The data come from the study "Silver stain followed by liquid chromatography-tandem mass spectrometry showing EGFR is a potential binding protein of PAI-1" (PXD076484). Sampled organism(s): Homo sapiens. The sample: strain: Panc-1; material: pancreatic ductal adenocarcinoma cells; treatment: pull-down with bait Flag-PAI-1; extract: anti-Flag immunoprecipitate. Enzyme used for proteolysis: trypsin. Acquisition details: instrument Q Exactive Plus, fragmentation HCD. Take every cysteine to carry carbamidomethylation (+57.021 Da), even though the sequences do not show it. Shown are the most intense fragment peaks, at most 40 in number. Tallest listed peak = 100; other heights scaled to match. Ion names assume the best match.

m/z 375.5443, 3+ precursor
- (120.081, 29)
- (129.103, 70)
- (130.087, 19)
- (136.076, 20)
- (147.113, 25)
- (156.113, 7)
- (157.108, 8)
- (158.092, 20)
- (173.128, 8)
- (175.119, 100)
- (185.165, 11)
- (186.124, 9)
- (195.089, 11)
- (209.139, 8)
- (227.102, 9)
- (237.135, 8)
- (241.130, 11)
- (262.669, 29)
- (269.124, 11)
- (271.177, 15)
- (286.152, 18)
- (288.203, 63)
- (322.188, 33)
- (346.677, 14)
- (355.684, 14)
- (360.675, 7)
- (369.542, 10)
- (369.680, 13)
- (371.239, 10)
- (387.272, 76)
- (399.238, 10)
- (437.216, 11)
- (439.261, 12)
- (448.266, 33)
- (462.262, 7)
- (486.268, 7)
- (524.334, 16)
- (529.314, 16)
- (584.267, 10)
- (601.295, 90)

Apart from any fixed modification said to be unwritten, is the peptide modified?
Modifications to report: none.

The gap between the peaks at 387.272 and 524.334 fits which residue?
They sit 137.062 apart, and that matches histidine (H) (residue mass 137.059).

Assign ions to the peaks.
{"157.108": "y(1)-H2O", "158.092": "y(1)-NH3", "175.119": "y(1)", "209.139": "HV-CO internal", "237.135": "HV internal", "262.669": "y(4)²⁺", "269.124": "b(2)-NH3", "271.177": "y(2)-NH3", "286.152": "b(2)", "288.203": "y(2)", "360.675": "b(6)-H2O²⁺", "369.542": "prec-H2O³⁺", "369.680": "b(6)²⁺", "371.239": "a(3)", "387.272": "y(3)", "399.238": "b(3)", "486.268": "b(4)", "524.334": "y(4)", "584.267": "b(5)-NH3", "601.295": "b(5)"}

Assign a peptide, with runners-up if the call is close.
* REISDHVLR: firm

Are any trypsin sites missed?
1 (after R1).

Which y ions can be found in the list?
y1, y2, y3 and y4.

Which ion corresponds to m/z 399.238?
The m/z 399.238 peak is b(3), meaning the first 3 residues (REI), charge 1+.